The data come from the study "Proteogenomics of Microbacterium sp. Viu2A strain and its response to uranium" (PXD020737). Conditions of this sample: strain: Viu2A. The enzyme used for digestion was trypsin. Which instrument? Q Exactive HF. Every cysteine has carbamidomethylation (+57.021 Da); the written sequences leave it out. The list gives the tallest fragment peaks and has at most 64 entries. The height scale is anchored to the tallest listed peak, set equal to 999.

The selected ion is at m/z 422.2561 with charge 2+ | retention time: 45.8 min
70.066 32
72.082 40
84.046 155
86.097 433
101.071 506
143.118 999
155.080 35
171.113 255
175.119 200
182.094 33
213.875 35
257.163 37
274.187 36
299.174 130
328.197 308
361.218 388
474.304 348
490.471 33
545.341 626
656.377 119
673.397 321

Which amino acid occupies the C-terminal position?
It is arginine (R).

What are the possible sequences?
GLQALSVR
Estimated confidence: near certain, 99%

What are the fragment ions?
| m/z | ion |
|---|---|
| 175.119 | y1 +R |
| 274.187 | y2 +V |
| 361.218 | y3 +S |
| 474.304 | y4 +L |
| 545.341 | y5 +A |
| 673.397 | y6 +Q |
| 171.113 | b2 +GL |
| 299.174 | b3 +Q |
| 257.163 | y2-NH3 |
| 656.377 | y6-NH3 |
| 328.197 | y6-H2O++ |
| 143.118 | a2 |
| 72.082 | imm. V |
| 84.046 | imm. Q-NH3 |
| 86.097 | imm. L/I |
| 101.071 | imm. Q |

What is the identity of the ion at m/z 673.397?
The signal at m/z 673.397 corresponds to y6, namely the last 6 residues (QALSVR), charge 1+.

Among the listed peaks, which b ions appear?
b2 and b3.

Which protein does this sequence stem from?
Cold-shock protein (NS220_17430, A0A147ESF3, Microbacterium testaceum), residues 56 to 63; it is shared, with other genes numbering 2.